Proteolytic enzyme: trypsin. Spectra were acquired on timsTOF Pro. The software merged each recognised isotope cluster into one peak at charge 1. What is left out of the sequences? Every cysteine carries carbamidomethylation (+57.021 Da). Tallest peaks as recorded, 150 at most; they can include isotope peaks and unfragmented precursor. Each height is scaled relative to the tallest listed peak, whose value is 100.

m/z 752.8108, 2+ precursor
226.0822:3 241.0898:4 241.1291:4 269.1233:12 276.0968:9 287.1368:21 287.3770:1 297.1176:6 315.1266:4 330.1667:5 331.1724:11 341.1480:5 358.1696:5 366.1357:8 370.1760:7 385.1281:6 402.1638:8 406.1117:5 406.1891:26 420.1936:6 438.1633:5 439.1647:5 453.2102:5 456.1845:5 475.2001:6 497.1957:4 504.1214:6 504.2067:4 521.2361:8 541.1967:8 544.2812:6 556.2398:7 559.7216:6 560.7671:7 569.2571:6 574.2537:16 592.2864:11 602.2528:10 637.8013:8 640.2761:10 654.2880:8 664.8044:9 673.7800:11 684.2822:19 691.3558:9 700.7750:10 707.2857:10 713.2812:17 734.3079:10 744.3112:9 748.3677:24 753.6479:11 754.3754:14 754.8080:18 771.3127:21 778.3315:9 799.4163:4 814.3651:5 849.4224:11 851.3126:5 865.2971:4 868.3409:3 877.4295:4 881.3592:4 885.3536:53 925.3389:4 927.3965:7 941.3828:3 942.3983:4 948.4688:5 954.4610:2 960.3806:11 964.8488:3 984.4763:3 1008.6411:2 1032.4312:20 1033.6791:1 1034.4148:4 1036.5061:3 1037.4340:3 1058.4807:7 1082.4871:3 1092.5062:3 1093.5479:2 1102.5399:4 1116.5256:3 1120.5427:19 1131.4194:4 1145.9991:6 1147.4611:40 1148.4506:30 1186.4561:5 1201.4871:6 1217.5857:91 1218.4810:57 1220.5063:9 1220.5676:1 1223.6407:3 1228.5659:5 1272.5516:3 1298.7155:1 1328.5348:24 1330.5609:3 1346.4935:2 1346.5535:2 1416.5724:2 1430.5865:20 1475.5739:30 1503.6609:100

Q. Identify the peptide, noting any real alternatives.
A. ASQADFNSDYSGDK
Conf.: firm

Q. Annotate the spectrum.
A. 406.1891: y4, 569.2571: y5 +Y, 684.2822: y6 +D, 771.3127: y7 +S, 885.3536: y8 +N, 1032.4312: y9 +F, 1147.4611: y10 +D, 1218.4810: y11 +A, 1346.5535: y12 +Q, 673.7800: y12(2+), 287.1368: b3 +ASQ, 358.1696: b4 +A, 734.3079: b7 +DFN, 1186.4561: b11, 868.3409: y8-NH3, 1201.4871: y11-NH3, 1328.5348: y12-H2O, 1416.5724: y13-NH3, 269.1233: b3-H2O, 341.1480: b4-NH3, 602.2528: b6-H2O, 744.3112: precursor-NH3(2+), 315.1266: int. QAD, 402.1638: int. SQAD

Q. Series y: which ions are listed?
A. y4, y5, y6, y7, y8, y9, y10, y11 and y12.